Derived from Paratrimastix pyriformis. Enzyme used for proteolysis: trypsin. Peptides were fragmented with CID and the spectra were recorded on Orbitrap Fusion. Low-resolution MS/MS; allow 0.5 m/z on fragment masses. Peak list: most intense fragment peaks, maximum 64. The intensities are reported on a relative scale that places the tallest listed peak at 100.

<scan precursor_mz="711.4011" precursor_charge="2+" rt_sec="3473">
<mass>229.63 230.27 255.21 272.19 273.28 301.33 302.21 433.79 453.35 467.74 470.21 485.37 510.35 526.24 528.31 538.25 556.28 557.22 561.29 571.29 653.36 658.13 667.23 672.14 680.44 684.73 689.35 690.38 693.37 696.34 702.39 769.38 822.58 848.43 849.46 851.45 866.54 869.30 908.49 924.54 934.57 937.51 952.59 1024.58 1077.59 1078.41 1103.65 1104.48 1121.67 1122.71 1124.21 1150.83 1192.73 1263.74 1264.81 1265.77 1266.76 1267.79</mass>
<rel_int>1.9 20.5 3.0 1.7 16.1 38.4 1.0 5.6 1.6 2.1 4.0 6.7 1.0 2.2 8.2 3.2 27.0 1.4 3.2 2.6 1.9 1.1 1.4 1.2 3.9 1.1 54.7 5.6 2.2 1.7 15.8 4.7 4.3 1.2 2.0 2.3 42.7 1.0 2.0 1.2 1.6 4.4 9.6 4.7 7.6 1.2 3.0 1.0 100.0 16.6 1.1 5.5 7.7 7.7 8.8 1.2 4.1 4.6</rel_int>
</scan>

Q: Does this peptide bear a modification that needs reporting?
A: Yes. The peptide carries the following: a TMT 6/10/11-plex tag on the N-terminus.

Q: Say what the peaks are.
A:
y2-NH3+ 255.21
y2+ 272.19
a1+ 273.28
b1+ 301.33
y8++ 433.79
y4+ 470.21
b3+ 485.37
a4+ 528.31
b4-H2O+ 538.25
b4+ 556.28
b4+ isotope 557.22
y11++ 561.29
y5+ 571.29
p-H2O++ 702.39
y7+ 769.38
y8-NH3+ 849.46
b7+ 851.45
y8+ 866.54
b8-H2O+ 934.57
y9+ 937.51
b8+ 952.59
y10+ 1024.58
y11-H2O+ 1103.65
y11-H2O+ isotope 1104.48
y11+ 1121.67
y11+ isotope 1122.71
b10+ 1150.83

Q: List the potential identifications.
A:
1. [TMT6plex]-APSAPPTTPTPR (secure, 99%)